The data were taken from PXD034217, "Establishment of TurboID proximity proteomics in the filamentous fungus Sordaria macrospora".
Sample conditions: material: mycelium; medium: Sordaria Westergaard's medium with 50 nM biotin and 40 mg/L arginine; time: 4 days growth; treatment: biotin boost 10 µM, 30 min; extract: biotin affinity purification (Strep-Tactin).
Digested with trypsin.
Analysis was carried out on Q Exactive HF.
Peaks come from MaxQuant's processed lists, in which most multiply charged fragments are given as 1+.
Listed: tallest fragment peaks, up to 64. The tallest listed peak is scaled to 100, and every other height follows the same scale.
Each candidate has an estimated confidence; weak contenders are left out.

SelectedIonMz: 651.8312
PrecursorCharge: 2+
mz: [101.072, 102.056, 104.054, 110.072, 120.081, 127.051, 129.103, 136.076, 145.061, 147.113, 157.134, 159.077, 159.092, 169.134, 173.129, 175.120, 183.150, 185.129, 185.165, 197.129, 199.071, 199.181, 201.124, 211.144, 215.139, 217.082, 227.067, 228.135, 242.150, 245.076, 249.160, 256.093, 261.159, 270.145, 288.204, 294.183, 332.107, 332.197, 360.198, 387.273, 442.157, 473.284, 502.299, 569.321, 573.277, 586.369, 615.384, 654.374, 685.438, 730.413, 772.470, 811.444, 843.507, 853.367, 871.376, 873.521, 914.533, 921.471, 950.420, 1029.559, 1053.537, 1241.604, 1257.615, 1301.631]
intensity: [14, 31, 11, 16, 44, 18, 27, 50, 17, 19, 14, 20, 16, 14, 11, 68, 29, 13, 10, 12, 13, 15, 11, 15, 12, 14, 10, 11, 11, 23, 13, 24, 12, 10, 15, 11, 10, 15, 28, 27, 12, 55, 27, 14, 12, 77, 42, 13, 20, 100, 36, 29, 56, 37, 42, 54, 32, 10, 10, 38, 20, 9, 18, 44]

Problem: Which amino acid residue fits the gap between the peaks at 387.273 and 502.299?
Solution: The interval measures 115.026 and matches aspartate (D), residue mass 115.027.

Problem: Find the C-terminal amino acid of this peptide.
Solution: Arginine (R)

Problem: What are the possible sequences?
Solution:
#1 GSEDALDIDVLR (0.99)

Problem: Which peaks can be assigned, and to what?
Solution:
E immonium 102.056
b2-H2O 127.051
b2 145.061
y1 175.120
b3-H2O 256.093
y2 288.204
int. SED 332.107
y3 387.273
b5-H2O 442.157
y4 502.299
y5 615.384
y6 730.413
y8 914.533
y9 1029.559

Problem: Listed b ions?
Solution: b2.